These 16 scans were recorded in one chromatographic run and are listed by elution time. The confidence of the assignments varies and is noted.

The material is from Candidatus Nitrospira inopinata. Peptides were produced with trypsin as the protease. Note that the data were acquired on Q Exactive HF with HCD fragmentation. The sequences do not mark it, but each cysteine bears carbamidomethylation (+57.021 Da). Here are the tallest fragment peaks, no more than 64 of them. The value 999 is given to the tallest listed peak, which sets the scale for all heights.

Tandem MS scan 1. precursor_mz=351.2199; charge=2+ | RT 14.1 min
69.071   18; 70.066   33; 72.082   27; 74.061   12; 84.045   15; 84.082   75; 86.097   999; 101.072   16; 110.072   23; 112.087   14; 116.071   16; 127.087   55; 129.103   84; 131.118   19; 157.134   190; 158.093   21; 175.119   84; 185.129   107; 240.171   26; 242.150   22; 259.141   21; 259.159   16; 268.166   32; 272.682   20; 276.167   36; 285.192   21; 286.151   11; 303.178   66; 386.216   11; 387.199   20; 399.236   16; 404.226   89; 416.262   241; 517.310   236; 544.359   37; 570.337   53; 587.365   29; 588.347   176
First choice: LAIATGR, probability 70%
Assigned peaks: 175.119 y1 +R; 404.226 y4 +ATG; 517.310 y5 +I; 259.159 y5²⁺; 588.347 y6 +A; 185.129 b2 +LA; 158.093 y1-NH3; 386.216 y4-H2O; 387.199 y4-NH3; 570.337 y6-H2O; 157.134 a2; 74.061 immonium T; 86.097 immonium L/I; 112.087 immonium R-NH3

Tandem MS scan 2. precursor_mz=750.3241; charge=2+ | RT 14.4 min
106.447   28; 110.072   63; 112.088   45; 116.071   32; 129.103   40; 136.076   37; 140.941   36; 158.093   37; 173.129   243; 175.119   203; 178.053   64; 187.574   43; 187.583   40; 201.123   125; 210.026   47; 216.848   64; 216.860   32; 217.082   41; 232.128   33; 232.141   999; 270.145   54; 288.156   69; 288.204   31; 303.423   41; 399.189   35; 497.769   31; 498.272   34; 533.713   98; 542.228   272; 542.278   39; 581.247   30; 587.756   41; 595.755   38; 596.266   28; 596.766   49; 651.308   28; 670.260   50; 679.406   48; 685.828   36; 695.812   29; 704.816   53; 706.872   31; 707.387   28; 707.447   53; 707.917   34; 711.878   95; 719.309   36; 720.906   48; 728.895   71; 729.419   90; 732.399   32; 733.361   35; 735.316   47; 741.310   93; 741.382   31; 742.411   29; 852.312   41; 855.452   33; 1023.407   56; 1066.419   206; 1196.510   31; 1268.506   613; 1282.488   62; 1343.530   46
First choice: SLSEPCRYCDGR, probability 90%
Modifications: only the fixed ones
Formula: C59H94N20O22S2
Matched intensity: 62%
Bond coverage: 6 of 11
Residues the ladder does not order: S1-L2, P5-R7, Y8-D10
Assigned peaks: 175.119 y1 +R; 232.141 y2 +G; 670.260 y5 +YCD; 542.228 y8²⁺ +PCR; 201.123 b2 +SL; 288.156 b3 +S; 1268.506 b10; 158.093 y1-NH3; 1066.419 y8-NH3; 533.713 y8-NH3²⁺; 1282.488 y10-NH3; 270.145 b3-H2O; 399.189 b4-H2O; 173.129 a2; 217.082 int SE; 852.312 int PCRYCD; 112.088 immonium R-NH3; 136.076 immonium Y

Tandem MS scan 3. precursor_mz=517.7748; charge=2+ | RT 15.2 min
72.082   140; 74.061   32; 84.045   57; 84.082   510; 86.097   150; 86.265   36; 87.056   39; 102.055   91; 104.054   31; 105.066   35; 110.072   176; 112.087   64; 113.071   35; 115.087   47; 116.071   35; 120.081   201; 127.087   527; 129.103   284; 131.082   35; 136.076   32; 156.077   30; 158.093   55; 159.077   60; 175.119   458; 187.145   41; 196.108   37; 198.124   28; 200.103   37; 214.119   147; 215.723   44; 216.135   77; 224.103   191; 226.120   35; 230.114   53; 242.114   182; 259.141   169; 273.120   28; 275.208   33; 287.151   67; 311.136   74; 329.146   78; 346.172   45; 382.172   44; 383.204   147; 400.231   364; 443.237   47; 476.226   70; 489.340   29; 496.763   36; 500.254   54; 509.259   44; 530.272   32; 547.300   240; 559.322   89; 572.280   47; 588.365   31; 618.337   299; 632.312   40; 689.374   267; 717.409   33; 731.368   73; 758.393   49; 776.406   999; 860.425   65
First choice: FRGDVGIDR, probability 65%
Assigned peaks: 175.119 y1 +R; 559.322 y5; 731.368 y7 +GD; 476.226 b4; 632.312 b6 +VG; 860.425 b8 +ID; 158.093 y1-NH3; 273.120 y2-NH3; 287.151 b2-NH3; 509.259 precursor-NH3²⁺; 72.082 immonium V; 86.097 immonium L/I; 112.087 immonium R-NH3; 120.081 immonium F

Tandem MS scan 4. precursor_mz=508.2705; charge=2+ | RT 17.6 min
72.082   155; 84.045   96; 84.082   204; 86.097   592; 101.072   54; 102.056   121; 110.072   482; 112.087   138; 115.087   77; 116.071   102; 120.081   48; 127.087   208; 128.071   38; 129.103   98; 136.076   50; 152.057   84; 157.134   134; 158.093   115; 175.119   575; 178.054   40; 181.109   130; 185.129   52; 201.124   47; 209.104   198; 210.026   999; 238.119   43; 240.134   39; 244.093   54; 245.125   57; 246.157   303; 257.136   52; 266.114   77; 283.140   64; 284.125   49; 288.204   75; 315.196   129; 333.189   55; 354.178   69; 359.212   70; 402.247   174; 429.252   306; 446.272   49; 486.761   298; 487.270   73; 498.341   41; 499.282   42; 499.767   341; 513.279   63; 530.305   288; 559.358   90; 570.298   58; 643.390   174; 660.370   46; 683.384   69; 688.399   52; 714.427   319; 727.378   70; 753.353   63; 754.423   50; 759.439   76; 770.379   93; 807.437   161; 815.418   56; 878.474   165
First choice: HAYNELLR, probability 60%
Assigned peaks: 175.119 y1 +R; 288.204 y2 +L; 807.437 y6; 878.474 y7 +A; 209.104 b2 +HA; 158.093 y1-NH3; 181.109 a2; 84.045 immonium E-H2O; 86.097 immonium L/I; 102.056 immonium E; 110.072 immonium H; 112.087 immonium R-NH3; 136.076 immonium Y

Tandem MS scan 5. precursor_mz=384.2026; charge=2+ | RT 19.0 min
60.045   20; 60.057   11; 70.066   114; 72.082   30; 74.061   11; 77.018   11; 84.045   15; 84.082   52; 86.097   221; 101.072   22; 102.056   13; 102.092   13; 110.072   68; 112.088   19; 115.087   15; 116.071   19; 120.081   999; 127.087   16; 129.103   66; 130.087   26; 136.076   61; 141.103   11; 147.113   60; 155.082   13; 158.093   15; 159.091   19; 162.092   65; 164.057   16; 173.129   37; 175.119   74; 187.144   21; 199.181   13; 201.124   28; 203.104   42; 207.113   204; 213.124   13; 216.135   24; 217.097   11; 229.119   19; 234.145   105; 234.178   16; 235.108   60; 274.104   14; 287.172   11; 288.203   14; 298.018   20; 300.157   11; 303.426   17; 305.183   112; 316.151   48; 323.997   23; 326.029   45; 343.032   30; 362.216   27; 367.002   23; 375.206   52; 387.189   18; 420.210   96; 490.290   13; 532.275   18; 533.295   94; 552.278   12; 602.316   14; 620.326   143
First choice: FSLDASK, probability 98%
Modifications: none
Formula: C34H54N8O12
Matched intensity: 70%
Bond coverage: 6 of 6
Residues the ladder does not order: none
Assigned peaks: 147.113 y1 +K; 234.145 y2 +S; 305.183 y3 +A; 420.210 y4 +D; 533.295 y5 +L; 620.326 y6 +S; 235.108 b2 +FS; 129.103 y1-H2O; 130.087 y1-NH3; 216.135 y2-H2O; 287.172 y3-H2O; 602.316 y6-H2O; 217.097 b2-H2O; 207.113 a2; 173.129 int SL-CO; 201.124 int SL; 229.119 int LD; 274.104 int DAS; 300.157 int LDA; 316.151 int SLD; 387.189 int SLDA; 60.045 immonium S; 84.082 immonium K-NH3; 86.097 immonium L/I; 120.081 immonium F

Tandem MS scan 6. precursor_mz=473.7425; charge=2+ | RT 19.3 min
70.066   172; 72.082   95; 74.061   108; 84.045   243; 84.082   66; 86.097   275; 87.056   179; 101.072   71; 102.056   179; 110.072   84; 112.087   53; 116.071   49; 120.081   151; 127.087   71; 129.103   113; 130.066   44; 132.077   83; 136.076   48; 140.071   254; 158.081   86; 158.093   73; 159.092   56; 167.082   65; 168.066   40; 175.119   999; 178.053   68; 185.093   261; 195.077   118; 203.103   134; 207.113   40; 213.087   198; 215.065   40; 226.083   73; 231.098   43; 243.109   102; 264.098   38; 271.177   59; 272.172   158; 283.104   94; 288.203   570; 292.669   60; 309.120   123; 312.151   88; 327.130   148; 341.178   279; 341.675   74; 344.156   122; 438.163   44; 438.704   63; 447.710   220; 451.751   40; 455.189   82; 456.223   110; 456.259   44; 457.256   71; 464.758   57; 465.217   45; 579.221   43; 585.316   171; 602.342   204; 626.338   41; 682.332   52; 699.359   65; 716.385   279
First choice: ETNQWIR, probability 60%
Assigned peaks: 175.119 y1 +R; 288.203 y2 +I; 602.342 y4 +QW; 716.385 y5 +N; 231.098 b2 +ET; 158.093 y1-NH3; 271.177 y2-NH3; 457.256 y3-NH3; 585.316 y4-NH3; 699.359 y5-NH3; 213.087 b2-H2O; 327.130 b3-H2O; 455.189 b4-H2O; 102.056 a1; 203.103 a2; 243.109 int NQ; 344.156 int TNQ; 74.061 immonium T; 84.045 immonium E-H2O; 86.097 immonium L/I; 87.056 immonium N; 101.072 immonium Q; 112.087 immonium R-NH3; 159.092 immonium W

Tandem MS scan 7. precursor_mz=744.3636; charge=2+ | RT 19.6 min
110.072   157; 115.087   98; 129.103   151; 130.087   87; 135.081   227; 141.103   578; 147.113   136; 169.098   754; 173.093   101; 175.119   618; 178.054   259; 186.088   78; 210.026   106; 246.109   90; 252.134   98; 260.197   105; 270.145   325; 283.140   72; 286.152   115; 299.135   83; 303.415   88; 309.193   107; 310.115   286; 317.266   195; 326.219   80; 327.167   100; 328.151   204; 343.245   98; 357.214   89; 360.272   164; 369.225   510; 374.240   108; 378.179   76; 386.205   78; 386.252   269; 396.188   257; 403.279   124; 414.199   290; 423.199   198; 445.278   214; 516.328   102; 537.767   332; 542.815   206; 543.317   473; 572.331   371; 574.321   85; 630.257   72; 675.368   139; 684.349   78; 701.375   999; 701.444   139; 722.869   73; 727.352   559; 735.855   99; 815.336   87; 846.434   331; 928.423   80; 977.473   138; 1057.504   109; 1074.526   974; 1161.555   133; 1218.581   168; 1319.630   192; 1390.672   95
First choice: no confident match

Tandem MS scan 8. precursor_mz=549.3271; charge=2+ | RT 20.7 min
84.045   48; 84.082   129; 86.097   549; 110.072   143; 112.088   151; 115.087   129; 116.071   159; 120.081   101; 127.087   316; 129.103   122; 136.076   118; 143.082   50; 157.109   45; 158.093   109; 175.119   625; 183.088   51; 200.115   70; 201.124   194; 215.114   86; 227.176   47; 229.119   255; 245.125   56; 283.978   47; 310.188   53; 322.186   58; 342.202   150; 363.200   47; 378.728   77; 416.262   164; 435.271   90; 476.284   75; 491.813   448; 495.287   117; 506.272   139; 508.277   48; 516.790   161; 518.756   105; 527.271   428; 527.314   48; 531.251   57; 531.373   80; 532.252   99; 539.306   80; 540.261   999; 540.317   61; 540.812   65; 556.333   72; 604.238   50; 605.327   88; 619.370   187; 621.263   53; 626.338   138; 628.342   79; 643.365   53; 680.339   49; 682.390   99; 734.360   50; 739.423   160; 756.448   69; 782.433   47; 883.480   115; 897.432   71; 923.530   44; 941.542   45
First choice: DLILSPQRR, probability 90%
Modifications: none
Formula: C47H84N16O14
Matched intensity: 41%
Bond coverage: 6 of 8
Residues the ladder does not order: P6-R8
Assigned peaks: 175.119 y1 +R; 556.333 y4 +PQR; 643.365 y5 +S; 322.186 y5²⁺; 756.448 y6 +L; 378.728 y6²⁺; 435.271 y7²⁺ +I; 491.813 y8²⁺ +L; 229.119 b2 +DL; 342.202 b3 +I; 923.530 b8; 157.109 y1-H2O; 158.093 y1-NH3; 539.306 y4-NH3; 626.338 y5-NH3; 739.423 y6-NH3; 201.124 a2; 540.317 precursor-H2O²⁺; 540.812 precursor-NH3²⁺; 84.045 immonium Q-NH3; 86.097 immonium L/I; 112.088 immonium R-NH3

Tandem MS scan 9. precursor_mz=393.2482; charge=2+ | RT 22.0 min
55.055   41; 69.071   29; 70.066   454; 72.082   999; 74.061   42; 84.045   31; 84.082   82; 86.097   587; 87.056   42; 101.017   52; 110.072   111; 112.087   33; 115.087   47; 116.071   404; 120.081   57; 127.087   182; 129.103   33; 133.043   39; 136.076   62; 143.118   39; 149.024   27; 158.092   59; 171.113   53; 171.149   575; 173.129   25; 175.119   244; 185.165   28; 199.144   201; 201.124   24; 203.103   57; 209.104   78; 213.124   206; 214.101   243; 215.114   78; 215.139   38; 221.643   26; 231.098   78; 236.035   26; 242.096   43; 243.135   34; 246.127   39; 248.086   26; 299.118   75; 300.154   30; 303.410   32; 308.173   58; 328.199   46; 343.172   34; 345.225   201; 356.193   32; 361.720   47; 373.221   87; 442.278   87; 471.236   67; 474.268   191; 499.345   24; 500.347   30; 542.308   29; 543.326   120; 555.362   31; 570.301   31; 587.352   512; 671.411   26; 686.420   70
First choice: VVIEGIR, probability 90%
Modifications: none
Formula: C35H64N10O10
Matched intensity: 53%
Bond coverage: 5 of 6
Residues the ladder does not order: G5-I6
Assigned peaks: 175.119 y1 +R; 345.225 y3 +GI; 474.268 y4 +E; 587.352 y5 +I; 686.420 y6 +V; 199.144 b2 +VV; 158.092 y1-NH3; 328.199 y3-NH3; 171.149 a2; 143.118 int GI-CO; 171.113 int GI; 215.139 int IE-CO; 243.135 int IE; 300.154 int IEG; 72.082 immonium V; 84.045 immonium E-H2O; 86.097 immonium L/I; 112.087 immonium R-NH3

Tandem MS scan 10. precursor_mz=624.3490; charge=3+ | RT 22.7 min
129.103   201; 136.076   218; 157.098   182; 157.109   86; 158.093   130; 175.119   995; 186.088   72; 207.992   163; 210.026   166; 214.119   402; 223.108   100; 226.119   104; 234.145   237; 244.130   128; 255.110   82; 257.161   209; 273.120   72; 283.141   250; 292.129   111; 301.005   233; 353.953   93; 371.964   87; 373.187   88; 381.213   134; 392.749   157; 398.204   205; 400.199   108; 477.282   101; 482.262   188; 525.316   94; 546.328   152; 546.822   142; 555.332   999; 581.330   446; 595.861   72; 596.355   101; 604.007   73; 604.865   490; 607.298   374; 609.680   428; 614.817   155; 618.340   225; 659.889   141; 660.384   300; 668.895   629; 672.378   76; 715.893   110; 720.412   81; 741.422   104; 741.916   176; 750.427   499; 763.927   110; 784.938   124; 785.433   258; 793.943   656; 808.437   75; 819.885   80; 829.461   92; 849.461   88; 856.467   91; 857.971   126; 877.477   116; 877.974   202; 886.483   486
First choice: VGGASYQVPVEIRPSRR, probability 99%
Modifications: none
Formula: C81H135N27O24
Matched intensity: 64%
Bond coverage: 10 of 16
Residues the ladder does not order: P9-E11, I12-R16
Assigned peaks: 175.119 y1 +R; 392.749 y6²⁺; 555.332 y9²⁺ +PVE; 604.865 y10²⁺ +V; 668.895 y11²⁺ +Q; 750.427 y12²⁺ +Y; 793.943 y13²⁺ +S; 829.461 y14²⁺ +A; 857.971 y15²⁺ +G; 886.483 y16²⁺ +G; 157.098 b2 +VG; 214.119 b3 +G; 157.109 y1-H2O; 158.093 y1-NH3; 546.328 y9-H2O²⁺; 546.822 y9-NH3²⁺; 595.861 y10-H2O²⁺; 596.355 y10-NH3²⁺; 659.889 y11-H2O²⁺; 660.384 y11-NH3²⁺; 741.422 y12-H2O²⁺; 741.916 y12-NH3²⁺; 784.938 y13-H2O²⁺; 785.433 y13-NH3²⁺; 849.461 y15-NH3²⁺; 877.477 y16-H2O²⁺; 877.974 y16-NH3²⁺; 129.103 a2; 618.340 precursor-H2O³⁺; 186.088 int GGA; 273.120 int GGAS; 292.129 int YQ; 136.076 immonium Y

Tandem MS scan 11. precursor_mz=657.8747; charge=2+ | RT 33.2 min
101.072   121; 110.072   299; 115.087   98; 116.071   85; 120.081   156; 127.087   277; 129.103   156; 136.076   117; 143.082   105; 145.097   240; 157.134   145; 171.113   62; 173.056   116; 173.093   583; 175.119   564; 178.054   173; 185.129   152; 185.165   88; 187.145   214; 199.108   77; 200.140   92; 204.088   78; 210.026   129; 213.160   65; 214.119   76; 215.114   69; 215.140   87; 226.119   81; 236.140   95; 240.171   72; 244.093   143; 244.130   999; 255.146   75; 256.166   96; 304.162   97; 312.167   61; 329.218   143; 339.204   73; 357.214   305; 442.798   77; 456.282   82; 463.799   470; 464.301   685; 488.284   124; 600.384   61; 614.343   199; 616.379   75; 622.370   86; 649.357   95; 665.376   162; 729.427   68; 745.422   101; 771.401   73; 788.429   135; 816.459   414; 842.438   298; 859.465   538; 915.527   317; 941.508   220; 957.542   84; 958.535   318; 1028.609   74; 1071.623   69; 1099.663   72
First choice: TAAIVDTIINQR, probability 45% or TAIAVDTIINQR, probability 10%
The peaks leave doubt about the order of one residue pair.
Assigned peaks under the best match: 175.119 y1 +R; 859.465 y7; 958.535 y8 +V; 1071.623 y9 +I; 173.093 b2 +TA; 244.130 b3 +A; 357.214 b4 +I; 456.282 b5 +V; 842.438 y7-NH3; 941.508 y8-NH3; 226.119 b3-H2O; 339.204 b4-H2O; 145.097 a2; 329.218 a4; 649.357 precursor-NH3²⁺; 256.166 int AAI; 101.072 immonium Q

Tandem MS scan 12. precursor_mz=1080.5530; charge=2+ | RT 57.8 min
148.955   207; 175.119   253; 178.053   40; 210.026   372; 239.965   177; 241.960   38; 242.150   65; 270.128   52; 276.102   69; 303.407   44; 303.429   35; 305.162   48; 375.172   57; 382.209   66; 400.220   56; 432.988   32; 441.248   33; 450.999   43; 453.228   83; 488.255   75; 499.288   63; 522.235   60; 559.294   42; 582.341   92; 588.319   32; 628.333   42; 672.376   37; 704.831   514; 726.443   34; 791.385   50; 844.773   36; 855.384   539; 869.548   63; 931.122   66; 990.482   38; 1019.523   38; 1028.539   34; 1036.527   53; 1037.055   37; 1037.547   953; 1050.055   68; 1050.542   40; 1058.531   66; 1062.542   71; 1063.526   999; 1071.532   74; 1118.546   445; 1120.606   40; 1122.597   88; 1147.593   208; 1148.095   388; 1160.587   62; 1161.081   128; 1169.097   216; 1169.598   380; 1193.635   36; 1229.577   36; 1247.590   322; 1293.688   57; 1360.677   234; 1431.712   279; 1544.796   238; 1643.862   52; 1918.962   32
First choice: LQSGMVLAIEPMVNMGGSAVR, probability 90%
Modifications: none
Formula: C91H158N26O28S3
Matched intensity: 24%
Bond coverage: 9 of 20
Residues the ladder does not order: L1-Q2, S3-M5, P11-V13, N14-V20
Assigned peaks: 175.119 y1 +R; 791.385 y8; 1118.546 y11 +PMV; 1247.590 y12 +E; 1360.677 y13 +I; 1431.712 y14 +A; 1544.796 y15 +L; 1643.862 y16 +V; 1918.962 y19 +SGM; 242.150 b2 +LQ; 1229.577 y12-H2O; 1122.597 b11-NH3; 276.102 int SGM; 375.172 int SGMV

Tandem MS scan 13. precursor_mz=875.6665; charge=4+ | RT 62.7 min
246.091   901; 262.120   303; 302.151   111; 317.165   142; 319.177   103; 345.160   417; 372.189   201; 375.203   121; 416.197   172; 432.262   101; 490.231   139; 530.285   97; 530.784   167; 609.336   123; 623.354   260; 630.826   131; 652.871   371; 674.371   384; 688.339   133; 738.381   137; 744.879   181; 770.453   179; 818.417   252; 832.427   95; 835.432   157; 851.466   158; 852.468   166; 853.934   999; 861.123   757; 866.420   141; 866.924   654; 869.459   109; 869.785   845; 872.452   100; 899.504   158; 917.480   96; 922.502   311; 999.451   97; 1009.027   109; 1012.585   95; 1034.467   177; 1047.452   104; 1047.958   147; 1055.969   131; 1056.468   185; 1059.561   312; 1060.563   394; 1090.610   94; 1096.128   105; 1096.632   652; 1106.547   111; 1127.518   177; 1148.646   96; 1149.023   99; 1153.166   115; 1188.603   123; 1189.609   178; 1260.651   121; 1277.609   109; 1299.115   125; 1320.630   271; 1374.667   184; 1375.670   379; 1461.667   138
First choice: no confident match

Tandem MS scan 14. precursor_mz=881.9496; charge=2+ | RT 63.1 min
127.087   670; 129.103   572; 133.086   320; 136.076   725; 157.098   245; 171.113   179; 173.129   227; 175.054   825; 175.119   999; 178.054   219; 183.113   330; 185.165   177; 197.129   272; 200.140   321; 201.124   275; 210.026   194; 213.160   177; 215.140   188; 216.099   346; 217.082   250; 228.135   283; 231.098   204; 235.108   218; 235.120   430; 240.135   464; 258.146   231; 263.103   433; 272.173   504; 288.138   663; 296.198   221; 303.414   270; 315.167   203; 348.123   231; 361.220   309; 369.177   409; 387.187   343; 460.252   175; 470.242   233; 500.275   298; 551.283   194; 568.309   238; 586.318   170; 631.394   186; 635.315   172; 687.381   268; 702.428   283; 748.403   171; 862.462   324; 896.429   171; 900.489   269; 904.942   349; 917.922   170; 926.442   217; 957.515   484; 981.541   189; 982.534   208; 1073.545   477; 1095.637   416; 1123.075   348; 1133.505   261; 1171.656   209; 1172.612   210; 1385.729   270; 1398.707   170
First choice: not identified

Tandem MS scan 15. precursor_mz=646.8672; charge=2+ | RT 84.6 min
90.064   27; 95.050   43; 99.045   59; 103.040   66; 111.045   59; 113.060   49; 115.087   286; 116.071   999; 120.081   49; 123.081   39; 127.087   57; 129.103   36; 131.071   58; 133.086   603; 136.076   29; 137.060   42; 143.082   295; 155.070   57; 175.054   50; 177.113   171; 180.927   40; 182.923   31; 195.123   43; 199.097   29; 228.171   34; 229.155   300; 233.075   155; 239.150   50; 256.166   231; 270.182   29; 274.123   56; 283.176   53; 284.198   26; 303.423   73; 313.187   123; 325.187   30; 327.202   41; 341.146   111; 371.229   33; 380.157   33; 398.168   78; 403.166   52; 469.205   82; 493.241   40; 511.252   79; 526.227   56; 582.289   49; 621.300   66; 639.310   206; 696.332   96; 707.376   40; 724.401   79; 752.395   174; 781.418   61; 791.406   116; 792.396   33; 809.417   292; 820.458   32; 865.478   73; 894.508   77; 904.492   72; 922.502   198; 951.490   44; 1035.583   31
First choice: unassigned

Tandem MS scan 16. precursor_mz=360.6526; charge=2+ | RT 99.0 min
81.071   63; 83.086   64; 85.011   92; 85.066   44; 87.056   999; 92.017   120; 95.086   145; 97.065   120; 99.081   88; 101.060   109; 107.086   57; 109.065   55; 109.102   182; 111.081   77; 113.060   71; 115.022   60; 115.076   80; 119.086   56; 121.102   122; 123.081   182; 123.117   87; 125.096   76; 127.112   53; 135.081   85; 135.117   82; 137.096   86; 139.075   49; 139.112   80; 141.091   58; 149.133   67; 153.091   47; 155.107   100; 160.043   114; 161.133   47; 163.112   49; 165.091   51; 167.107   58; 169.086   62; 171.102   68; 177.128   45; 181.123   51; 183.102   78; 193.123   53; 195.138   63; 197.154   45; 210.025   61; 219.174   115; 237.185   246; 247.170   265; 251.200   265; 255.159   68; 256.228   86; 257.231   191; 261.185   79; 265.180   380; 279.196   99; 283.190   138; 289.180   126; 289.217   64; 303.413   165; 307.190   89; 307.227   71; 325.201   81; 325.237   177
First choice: not identified